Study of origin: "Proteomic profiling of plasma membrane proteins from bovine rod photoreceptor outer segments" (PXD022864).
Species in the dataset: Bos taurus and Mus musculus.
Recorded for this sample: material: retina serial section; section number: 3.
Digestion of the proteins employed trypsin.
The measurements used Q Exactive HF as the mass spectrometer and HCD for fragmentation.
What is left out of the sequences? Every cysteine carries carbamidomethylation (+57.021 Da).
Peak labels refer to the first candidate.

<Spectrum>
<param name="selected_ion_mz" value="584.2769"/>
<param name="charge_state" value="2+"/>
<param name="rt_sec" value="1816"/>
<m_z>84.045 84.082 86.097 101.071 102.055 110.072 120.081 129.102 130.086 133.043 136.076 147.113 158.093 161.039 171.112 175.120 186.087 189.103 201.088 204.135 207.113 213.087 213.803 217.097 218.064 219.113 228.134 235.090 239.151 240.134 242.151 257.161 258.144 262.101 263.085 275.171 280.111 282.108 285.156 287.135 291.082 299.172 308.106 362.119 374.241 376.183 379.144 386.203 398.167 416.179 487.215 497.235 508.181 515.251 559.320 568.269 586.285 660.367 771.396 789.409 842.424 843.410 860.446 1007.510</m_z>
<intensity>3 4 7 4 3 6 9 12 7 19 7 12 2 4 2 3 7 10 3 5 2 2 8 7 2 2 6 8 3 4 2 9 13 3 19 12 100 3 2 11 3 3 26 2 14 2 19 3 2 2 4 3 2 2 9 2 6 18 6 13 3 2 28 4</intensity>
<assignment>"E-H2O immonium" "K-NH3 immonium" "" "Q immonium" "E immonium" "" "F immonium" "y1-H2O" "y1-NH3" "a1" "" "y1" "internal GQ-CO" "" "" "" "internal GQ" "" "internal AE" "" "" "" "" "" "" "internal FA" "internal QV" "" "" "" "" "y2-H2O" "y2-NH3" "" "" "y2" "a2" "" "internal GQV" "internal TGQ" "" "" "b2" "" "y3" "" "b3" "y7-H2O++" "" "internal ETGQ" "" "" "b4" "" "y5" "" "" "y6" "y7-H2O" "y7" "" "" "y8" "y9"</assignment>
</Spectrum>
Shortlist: {"CFAETGQVQK": "confident, 99%"}
Mods: only the fixed ones
Chemical formula: C49H78N14O17S
Theoretical neutral mass: 1166.5390 Da
Error: +0.2 ppm
Explained intensity: 73%
Backbone bonds with an ion: 8 of 9
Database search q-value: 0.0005